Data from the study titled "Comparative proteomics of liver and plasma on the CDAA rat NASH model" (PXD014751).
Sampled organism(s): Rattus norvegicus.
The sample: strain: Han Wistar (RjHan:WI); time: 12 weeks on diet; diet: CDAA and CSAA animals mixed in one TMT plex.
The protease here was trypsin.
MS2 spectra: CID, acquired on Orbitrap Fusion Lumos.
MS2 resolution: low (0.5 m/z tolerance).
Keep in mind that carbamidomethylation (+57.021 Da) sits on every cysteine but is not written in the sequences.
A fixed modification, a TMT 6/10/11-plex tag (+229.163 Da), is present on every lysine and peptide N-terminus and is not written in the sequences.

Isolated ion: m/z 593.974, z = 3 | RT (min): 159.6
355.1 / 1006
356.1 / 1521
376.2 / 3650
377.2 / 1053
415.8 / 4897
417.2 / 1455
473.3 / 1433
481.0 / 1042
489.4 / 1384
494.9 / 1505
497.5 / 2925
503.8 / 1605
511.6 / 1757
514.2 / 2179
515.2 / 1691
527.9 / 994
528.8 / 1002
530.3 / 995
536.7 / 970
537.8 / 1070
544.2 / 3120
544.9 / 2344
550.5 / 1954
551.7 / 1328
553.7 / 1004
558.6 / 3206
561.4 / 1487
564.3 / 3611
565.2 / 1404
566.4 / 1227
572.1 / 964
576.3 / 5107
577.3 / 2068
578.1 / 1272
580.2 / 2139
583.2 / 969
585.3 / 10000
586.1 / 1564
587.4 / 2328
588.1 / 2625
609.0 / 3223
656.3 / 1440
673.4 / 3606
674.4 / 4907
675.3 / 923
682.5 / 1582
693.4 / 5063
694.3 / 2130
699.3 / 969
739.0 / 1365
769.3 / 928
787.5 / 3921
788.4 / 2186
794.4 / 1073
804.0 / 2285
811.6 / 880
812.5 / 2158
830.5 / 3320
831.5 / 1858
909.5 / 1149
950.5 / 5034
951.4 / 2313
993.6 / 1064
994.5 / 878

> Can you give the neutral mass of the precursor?
By the relation M = (m/z − 1.00728) × 3, M is 1778.900 Da.

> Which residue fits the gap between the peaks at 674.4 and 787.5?
The difference is 113.1, which corresponds to leucine or isoleucine (L/I), residue mass 113.1.

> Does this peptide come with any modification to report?
No modification to report.

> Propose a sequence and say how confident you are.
{"VEESIYHEFLER": "99%"}

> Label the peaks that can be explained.
415.8 -> y6++; 417.2 -> y3; 497.5 -> y7++; 544.2 -> b7++; 564.3 -> y4; 565.2 -> y4 13C; 587.4 -> b3; 609.0 -> b8++; 656.3 -> b4-H2O; 673.4 -> b9-H2O++; 674.4 -> b4; 675.3 -> b4 13C; 682.5 -> b9++; 693.4 -> y5; 694.3 -> y5 13C; 739.0 -> b10++; 787.5 -> b5; 788.4 -> b5 13C; 830.5 -> y6; 831.5 -> y6 13C; 950.5 -> b6; 951.4 -> b6 13C; 993.6 -> y7

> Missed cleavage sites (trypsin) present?
None.

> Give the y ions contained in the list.
y3, y4, y5, y6 and y7.

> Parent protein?
Aldehyde dehydrogenase X, mitochondrial (Aldh1b1, Q66HF8), residues 329 to 340.